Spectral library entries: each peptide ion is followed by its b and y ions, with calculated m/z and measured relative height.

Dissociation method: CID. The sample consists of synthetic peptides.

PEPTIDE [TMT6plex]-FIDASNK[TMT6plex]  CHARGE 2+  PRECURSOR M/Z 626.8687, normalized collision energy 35
376.28 : 9.0 = y1; 377.24 : 17.0 = b1; 490.32 : 22.0 = y2; 577.35 : 24.0 = y3; 605.35 : 100.0 = b3; 648.39 : 92.0 = y4; 676.39 : 6.0 = b4; 763.41 : 27.0 = y5; 876.50 : 11.0 = y6; 877.46 : 11.0 = b6

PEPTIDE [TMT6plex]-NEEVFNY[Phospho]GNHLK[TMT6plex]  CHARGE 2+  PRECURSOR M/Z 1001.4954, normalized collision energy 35
344.21 : 11.0 = b1; 376.28 : 100.0 = y1; 473.26 : 46.0 = b2; 489.36 : 38.0 = y2; 520.76 : 27.0 = y6++; 577.78 : 7.0 = y7++; 602.30 : 84.0 = b3; 626.42 : 42.0 = y3; 651.32 : 4.0 = y8++; 700.85 : 6.0 = y9++
701.37 : 92.0 = b4; 740.46 : 20.0 = y4; 757.32 : 9.0 = b10++; 765.37 : 13.0 = y10++; 797.48 : 46.0 = y5; 813.86 : 13.0 = b11++; 829.89 : 34.0 = y11++; 848.44 : 76.0 = b5; 962.48 : 84.0 = b6; 1040.51 : 24.0 = y6
1154.56 : 32.0 = y7; 1205.51 : 30.0 = b7; 1262.53 : 17.0 = b8; 1301.62 : 65.0 = y8; 1376.57 : 36.0 = b9; 1400.69 : 44.0 = y9; 1513.63 : 30.0 = b10; 1529.74 : 17.0 = y10; 1626.72 : 52.0 = b11; 1658.78 : 7.0 = y11

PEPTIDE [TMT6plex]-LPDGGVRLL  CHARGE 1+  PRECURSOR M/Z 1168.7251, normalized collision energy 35
343.25 : 1.0 = b1; 555.33 : 7.0 = b3; 614.40 : 100.0 = y6; 669.38 : 1.0 = b5; 768.45 : 3.0 = b6; 826.48 : 7.0 = y8; 924.55 : 13.0 = b7; 1037.63 : 9.0 = b8

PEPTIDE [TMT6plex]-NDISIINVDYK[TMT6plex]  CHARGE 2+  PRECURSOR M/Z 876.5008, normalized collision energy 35
344.21 : 7.0 = b1; 376.28 : 11.0 = y1; 459.24 : 51.0 = b2; 539.34 : 100.0 = y2; 572.32 : 18.0 = b3; 654.37 : 18.0 = y3; 659.36 : 22.0 = b4; 753.43 : 9.0 = y4; 772.44 : 27.0 = b5; 867.48 : 34.0 = y5
885.52 : 16.0 = b6; 980.56 : 29.0 = y6; 999.57 : 15.0 = b7; 1093.65 : 10.0 = y7; 1098.64 : 15.0 = b8; 1180.68 : 28.0 = y8; 1213.66 : 69.0 = b9; 1293.76 : 26.0 = y9; 1376.73 : 4.0 = b10; 1408.79 : 4.0 = y10

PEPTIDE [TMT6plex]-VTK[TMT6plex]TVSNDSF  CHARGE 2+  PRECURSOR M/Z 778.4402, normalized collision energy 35
329.24 : 4.0 = b1; 430.29 : 1.0 = b2; 494.33 : 12.0 = b5++; 537.85 : 5.0 = b6++; 594.87 : 8.0 = b7++; 652.38 : 100.0 = b8++; 695.90 : 19.0 = b9++; 769.34 : 17.0 = y7; 787.54 : 2.0 = b3; 888.59 : 2.0 = b4
987.66 : 4.0 = b5; 1074.69 : 2.0 = b6; 1126.59 : 2.0 = y8; 1227.64 : 7.0 = y9

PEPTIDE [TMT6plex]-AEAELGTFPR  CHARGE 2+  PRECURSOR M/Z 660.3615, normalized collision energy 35
272.17 : 14.0 = y2; 301.21 : 19.0 = b1; 345.70 : 2.0 = y6++; 419.24 : 8.0 = y3; 430.25 : 48.0 = b2; 501.29 : 21.0 = b3; 520.29 : 5.0 = y4; 577.31 : 16.0 = y5; 630.33 : 100.0 = b4; 690.39 : 92.0 = y6
743.41 : 23.0 = b5; 800.44 : 16.0 = b6; 819.44 : 16.0 = y7; 890.47 : 53.0 = y8; 901.48 : 38.0 = b7; 1019.52 : 30.0 = y9; 1048.55 : 29.0 = b8; 1145.60 : 8.0 = b9

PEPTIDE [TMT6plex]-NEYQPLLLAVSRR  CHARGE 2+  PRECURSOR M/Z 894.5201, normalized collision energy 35
344.21 : 12.8 = b1; 464.31 : 5.1 = y8++; 473.26 : 38.5 = b2; 512.83 : 2.6 = y9++; 588.36 : 5.1 = y5; 636.32 : 17.9 = b3; 658.40 : 15.4 = y11++; 701.44 : 5.1 = y6; 722.92 : 15.4 = y12++; 764.38 : 51.3 = b4
807.46 : 64.1 = b12++; 814.53 : 7.7 = y7; 927.61 : 5.1 = y8; 974.51 : 10.3 = b6; 1024.66 : 12.8 = y9; 1087.60 : 20.5 = b7; 1152.72 : 5.1 = y10; 1200.68 : 15.4 = b8; 1271.72 : 12.8 = b9; 1315.78 : 20.5 = y11
1370.79 : 10.3 = b10; 1444.83 : 2.6 = y12; 1457.82 : 5.1 = b11; 1613.92 : 100.0 = b12

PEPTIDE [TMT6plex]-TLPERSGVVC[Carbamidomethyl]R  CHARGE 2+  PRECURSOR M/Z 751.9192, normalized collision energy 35
331.22 : 39.6 = b1; 335.15 : 4.2 = y2; 413.75 : 2.1 = b5++; 417.22 : 16.7 = y7++; 434.22 : 6.2 = y3; 444.30 : 70.8 = b2; 457.27 : 2.1 = b6++; 485.78 : 6.2 = b7++; 530.27 : 22.9 = y9++; 533.29 : 6.2 = y4
535.31 : 12.5 = b8++; 541.35 : 4.2 = b3; 584.85 : 22.9 = b9++; 586.81 : 20.8 = y10++; 590.31 : 20.8 = y5; 664.86 : 62.5 = b10++; 670.40 : 100.0 = b4; 677.34 : 70.8 = y6; 826.50 : 18.8 = b5; 833.44 : 47.9 = y7
913.53 : 6.2 = b6; 970.55 : 2.1 = b7; 1059.54 : 18.8 = y9; 1069.62 : 12.5 = b8; 1168.69 : 20.8 = b9; 1172.62 : 6.2 = y10; 1328.72 : 33.3 = b10

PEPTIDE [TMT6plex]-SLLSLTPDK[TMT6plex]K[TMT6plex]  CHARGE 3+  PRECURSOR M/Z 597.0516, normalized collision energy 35
317.20 : 5.0 = b1; 367.27 : 100.0 = y2++; 376.28 : 5.0 = y1; 430.29 : 10.0 = b2; 473.31 : 35.0 = y4++; 523.83 : 17.0 = y5++; 543.37 : 12.0 = b3; 580.38 : 6.0 = y6++; 623.89 : 21.0 = y7++; 630.40 : 8.0 = b4
680.43 : 11.0 = y8++; 707.44 : 5.0 = b9++; 733.53 : 3.0 = y2; 736.98 : 7.0 = y9++; 743.49 : 11.0 = b5; 844.53 : 16.0 = b6; 848.56 : 1.0 = y3; 945.61 : 12.0 = y4; 1046.66 : 2.0 = y5; 1056.61 : 22.0 = b8

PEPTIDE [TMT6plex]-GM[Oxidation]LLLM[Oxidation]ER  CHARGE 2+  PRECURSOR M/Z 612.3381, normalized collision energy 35
434.23 : 25.0 = b2; 547.31 : 100.0 = b3; 660.40 : 50.0 = b4; 773.48 : 50.0 = b5; 1049.56 : 50.0 = b7

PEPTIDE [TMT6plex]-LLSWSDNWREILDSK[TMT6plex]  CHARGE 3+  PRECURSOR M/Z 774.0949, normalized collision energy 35
343.25 : 10.0 = b1; 376.28 : 3.0 = y1; 456.34 : 8.0 = b2; 463.31 : 51.0 = y2; 543.37 : 6.0 = b3; 545.33 : 1.0 = y7++; 578.33 : 8.0 = y3; 638.37 : 3.0 = y8++; 691.42 : 11.0 = y4; 694.37 : 10.0 = b9++
695.39 : 70.0 = y9++; 729.45 : 4.0 = b4; 752.90 : 4.0 = y10++; 758.89 : 5.0 = b10++; 796.42 : 4.0 = y11++; 804.50 : 5.0 = y5; 815.43 : 6.0 = b11++; 816.48 : 4.0 = b5; 871.97 : 6.0 = b12++; 889.46 : 7.0 = y12++
929.49 : 100.0 = b13++; 931.51 : 38.0 = b6; 932.97 : 24.0 = y13++; 933.55 : 14.0 = y6; 973.00 : 3.0 = b14++; 989.52 : 22.0 = y14++; 1045.55 : 14.0 = b7; 1231.63 : 2.0 = b8; 1516.77 : 2.0 = b10

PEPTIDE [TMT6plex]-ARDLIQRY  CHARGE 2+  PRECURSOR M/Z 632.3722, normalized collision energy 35
301.21 : 1.9 = b1; 338.18 : 1.9 = y2; 399.76 : 1.9 = b5++; 457.31 : 9.3 = b2; 463.78 : 5.6 = b6++; 466.24 : 3.7 = y3; 482.27 : 3.7 = y7++; 541.84 : 100.0 = b7++; 572.34 : 42.6 = b3; 579.32 : 22.2 = y4
685.42 : 9.3 = b4; 692.41 : 50.0 = y5; 798.50 : 3.7 = b5; 807.44 : 13.0 = y6; 926.56 : 7.4 = b6

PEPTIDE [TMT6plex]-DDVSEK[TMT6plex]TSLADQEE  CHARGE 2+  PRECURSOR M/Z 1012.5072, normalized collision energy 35
345.20 : 5.0 = b1; 460.22 : 16.0 = b2; 559.29 : 5.0 = b3; 617.34 : 3.0 = b7++; 646.32 : 4.0 = b4; 660.86 : 22.0 = b8++; 704.31 : 2.0 = y6; 717.40 : 12.0 = b9++; 733.36 : 2.0 = y11++; 752.92 : 21.0 = b10++
775.37 : 8.0 = b5; 782.90 : 2.0 = y12++; 791.34 : 4.0 = y7; 810.43 : 82.0 = b11++; 840.41 : 5.0 = y13++; 874.46 : 36.0 = b12++; 892.39 : 3.0 = y8; 938.98 : 100.0 = b13++; 1132.62 : 4.0 = b6; 1233.67 : 2.0 = b7
1249.65 : 7.0 = y9; 1320.70 : 1.0 = b8; 1378.69 : 1.0 = y10; 1433.79 : 2.0 = b9; 1465.72 : 5.0 = y11; 1504.83 : 3.0 = b10; 1564.79 : 7.0 = y12; 1619.85 : 2.0 = b11; 1679.82 : 2.0 = y13

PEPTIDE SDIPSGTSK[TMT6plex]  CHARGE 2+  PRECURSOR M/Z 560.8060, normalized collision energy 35
316.15 : 3.0 = b3; 376.28 : 6.0 = y1; 403.23 : 100.0 = y6++; 413.20 : 1.0 = b4; 459.78 : 6.0 = y7++; 463.31 : 8.0 = y2; 500.24 : 2.0 = b5; 517.29 : 1.0 = y8++; 621.38 : 3.0 = y4; 658.30 : 3.0 = b7
708.41 : 2.0 = y5; 745.34 : 2.0 = b8; 805.46 : 12.0 = y6